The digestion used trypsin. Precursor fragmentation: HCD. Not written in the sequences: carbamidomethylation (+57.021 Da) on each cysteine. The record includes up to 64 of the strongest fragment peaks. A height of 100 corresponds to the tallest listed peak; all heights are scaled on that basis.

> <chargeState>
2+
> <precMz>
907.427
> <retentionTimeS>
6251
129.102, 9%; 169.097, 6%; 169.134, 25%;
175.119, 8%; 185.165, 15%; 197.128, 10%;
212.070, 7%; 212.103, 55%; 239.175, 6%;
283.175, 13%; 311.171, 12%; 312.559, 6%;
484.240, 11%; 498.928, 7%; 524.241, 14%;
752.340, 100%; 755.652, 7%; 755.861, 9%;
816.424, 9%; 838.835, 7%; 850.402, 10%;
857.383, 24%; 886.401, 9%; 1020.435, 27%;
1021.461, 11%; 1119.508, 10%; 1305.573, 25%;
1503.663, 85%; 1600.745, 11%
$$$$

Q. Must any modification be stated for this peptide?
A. Yes, this peptide carries carbamylation on the N-terminus.

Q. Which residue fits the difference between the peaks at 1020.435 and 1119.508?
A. The observed gap, 99.073, agrees with the residue mass of valine (V), 99.068.

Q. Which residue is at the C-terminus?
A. Arginine, written R.

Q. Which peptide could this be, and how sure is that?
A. (+43.01)-APVPTGEVYFADSFDR [0.99]

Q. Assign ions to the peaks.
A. 175.119 (y1), 524.241 (y4), 857.383 (y7), 1020.435 (y8), 1119.508 (y9), 1305.573 (y11), 1503.663 (y13), 752.340 (y13++), 850.402 (y15++), 212.103 (b2), 311.171 (b3), 283.175 (a3), 169.134 (int(PV-CO)), 197.128 (int(PV)), 484.240 (int(PTGEV))

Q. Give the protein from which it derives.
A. Calnexin (CANX, P27824), residues 62 to 77.

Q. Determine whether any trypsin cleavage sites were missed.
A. No missed sites.

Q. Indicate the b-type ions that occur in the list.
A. b2 and b3.

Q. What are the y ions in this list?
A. y1, y4, y7, y8, y9, y11, y13 and y15.